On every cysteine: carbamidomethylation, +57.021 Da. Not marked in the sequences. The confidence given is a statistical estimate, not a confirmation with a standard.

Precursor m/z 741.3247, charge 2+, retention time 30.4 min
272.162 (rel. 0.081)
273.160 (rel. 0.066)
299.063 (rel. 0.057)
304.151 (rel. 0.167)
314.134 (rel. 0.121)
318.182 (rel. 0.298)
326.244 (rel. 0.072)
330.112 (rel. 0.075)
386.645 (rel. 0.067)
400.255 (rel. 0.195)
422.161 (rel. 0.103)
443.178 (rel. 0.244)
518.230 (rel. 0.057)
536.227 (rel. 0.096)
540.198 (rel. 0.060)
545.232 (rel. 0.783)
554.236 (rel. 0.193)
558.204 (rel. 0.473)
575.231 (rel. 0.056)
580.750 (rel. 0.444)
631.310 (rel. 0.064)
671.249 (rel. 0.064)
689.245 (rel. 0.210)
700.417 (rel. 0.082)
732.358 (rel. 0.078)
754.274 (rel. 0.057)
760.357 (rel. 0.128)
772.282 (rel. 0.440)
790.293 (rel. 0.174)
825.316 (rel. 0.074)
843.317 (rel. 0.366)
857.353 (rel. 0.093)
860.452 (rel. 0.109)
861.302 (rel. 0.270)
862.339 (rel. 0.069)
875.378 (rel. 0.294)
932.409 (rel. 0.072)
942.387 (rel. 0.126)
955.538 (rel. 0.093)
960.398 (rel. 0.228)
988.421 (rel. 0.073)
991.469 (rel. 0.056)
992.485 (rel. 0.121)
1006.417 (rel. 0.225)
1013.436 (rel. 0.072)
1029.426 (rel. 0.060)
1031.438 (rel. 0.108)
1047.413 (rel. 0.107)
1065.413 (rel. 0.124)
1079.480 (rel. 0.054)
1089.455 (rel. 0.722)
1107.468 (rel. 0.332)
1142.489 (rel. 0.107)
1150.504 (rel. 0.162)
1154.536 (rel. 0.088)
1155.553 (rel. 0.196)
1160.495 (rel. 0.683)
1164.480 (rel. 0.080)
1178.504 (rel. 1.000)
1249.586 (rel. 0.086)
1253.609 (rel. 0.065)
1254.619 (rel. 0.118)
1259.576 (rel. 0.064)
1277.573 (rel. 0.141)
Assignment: FGLPTDEDMTAVAD
Probability correct: 99%
Next best: none close
PTMs: none; Theoretical neutral mass: 1480.6392 Da; Share of listed intensity explained: 48%; Backbone bonds with an ion: 8 of 13; From protein: Acetyltransferase, GNAT family (MXAN_6704, Q1CXQ2); Species: Myxococcus xanthus; Termini: one end was not made by the enzyme; Order not fixed by the main ion series: F1-L3, P4-D6, A13-D14
Peak labels: 1178.504: b11, 1089.455: b10-H2O, 1160.495: b11-H2O, 558.204: PTDED internal, 1107.468: b10, 318.182: b3, 875.378: b8, 443.178: PTDE internal, 1006.417: b9, 689.245: PTDEDM internal, 304.151: y3, 1150.504: a11, 1277.573: b12, 760.357: b7, 314.134: PTD internal, 1249.586: a12, 272.162: TAV internal, 1164.480: y11, 732.358: a7, 631.310: b6, 1079.480: a10

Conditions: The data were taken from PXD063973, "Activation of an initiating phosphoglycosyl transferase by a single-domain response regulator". Sample source (organism): Myxococcus xanthus DK 1622. Recorded for this sample: strain: DK1622 background; material: cells. The protein sample was treated with trypsin for digestion. Peptides were fragmented with HCD and the spectra were recorded on Orbitrap Exploris 480.